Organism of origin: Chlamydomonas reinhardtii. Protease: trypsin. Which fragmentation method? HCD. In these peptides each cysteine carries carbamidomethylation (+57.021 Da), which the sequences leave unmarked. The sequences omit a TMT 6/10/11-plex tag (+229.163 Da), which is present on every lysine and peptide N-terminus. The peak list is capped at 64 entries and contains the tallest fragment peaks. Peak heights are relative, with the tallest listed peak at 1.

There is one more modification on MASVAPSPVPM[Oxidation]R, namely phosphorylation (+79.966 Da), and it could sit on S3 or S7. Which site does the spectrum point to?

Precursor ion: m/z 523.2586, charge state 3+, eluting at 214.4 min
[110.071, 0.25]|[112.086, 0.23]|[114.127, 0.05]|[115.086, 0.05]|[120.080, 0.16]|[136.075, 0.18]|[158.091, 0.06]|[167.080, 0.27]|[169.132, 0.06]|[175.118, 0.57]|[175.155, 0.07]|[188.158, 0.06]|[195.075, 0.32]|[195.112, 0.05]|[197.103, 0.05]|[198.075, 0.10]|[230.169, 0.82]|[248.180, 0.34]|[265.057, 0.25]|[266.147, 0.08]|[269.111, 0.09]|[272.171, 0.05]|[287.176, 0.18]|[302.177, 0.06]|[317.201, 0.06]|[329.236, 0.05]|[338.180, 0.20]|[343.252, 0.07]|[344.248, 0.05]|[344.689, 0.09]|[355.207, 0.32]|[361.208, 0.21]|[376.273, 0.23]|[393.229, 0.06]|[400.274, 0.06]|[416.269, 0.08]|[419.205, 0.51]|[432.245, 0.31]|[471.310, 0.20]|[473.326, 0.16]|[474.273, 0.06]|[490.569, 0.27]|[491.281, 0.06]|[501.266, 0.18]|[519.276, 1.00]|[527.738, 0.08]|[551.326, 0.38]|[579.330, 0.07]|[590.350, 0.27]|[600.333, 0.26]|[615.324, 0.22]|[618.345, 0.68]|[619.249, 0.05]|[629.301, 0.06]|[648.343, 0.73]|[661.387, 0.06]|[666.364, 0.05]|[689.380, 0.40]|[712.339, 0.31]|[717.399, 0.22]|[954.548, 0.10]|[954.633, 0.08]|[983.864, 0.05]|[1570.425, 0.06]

b3 at 519.276, b4 at 618.345 and b5 at 689.380 can be matched with the modification on S7, but not with it on S3. Result: site S7, MASVAPS[Phospho]PVPM[Oxidation]R.

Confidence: very high
Fragment annotation: imm(R-NH3) (112.086), y1-NH3 (158.091), y1 (175.118), intact tag (230.169), y3-CH4SO (355.207), b1 (361.208), y3 (419.205), b2 (432.245), a3 (491.281), b3-H2O (501.266), b3 (519.276), y5-CH4SO (551.326), a4 (590.350), b4-H2O (600.333), y5 (615.324), b4 (618.345), a5 (661.387), b5 (689.380)